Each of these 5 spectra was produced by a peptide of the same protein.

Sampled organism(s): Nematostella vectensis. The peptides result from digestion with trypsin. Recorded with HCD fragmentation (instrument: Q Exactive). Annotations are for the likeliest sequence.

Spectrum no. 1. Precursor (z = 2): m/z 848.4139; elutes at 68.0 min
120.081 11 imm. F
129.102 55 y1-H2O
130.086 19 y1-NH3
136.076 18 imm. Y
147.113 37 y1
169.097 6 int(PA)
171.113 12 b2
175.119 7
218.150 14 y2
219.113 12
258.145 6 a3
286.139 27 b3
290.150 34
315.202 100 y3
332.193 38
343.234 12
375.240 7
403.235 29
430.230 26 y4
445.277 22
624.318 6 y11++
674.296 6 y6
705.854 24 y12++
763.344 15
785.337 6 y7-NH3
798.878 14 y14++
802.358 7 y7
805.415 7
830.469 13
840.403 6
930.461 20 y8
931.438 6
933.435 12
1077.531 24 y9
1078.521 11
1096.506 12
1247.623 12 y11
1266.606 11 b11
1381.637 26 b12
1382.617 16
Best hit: VADYGLFKQEDDPAK [0.99]

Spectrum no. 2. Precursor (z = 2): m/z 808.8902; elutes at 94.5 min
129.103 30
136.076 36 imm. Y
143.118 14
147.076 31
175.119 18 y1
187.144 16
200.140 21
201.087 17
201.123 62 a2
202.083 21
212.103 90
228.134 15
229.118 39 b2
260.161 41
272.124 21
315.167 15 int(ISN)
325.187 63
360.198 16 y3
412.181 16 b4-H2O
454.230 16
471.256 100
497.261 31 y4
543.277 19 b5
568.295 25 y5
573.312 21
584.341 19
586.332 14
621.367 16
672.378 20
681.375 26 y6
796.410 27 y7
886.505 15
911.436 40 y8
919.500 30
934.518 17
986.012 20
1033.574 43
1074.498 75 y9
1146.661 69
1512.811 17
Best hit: DISNLYDDIAHNAR [0.99]

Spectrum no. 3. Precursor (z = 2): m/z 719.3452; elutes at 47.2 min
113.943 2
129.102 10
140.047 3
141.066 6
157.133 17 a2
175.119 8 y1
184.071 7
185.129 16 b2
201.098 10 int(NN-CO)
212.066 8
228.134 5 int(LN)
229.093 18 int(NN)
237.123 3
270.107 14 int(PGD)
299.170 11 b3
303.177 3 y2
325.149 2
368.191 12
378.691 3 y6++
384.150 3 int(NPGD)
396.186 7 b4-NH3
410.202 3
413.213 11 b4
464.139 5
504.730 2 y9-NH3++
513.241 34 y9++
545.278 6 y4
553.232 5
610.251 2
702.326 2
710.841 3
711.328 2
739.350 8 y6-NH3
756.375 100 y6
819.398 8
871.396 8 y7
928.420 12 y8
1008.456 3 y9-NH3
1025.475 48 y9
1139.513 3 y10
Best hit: ALNNPGDPNNQQR [0.99]

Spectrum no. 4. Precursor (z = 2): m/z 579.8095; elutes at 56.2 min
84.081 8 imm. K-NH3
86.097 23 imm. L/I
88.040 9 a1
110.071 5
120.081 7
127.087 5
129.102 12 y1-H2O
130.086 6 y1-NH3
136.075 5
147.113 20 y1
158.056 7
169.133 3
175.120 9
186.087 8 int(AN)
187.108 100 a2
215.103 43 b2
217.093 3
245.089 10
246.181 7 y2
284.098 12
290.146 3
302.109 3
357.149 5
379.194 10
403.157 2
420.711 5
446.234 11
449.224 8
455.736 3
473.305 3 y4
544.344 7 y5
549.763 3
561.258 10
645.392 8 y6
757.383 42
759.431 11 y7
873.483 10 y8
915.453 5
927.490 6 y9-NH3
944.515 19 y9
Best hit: DVANNTANLVK [0.99]

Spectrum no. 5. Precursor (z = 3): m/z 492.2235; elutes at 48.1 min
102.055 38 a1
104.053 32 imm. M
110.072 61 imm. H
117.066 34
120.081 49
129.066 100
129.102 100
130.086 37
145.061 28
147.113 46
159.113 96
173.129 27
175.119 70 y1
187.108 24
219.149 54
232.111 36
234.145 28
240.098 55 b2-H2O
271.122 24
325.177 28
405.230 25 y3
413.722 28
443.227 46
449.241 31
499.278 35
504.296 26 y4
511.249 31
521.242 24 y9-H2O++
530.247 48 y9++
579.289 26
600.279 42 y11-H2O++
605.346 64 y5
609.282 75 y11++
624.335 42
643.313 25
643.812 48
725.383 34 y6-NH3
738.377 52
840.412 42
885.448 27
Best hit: EQGTDDSHTVVMR [0.99]

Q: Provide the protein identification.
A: Talin (NEMVEDRAFT_v1g159935, A7RL15).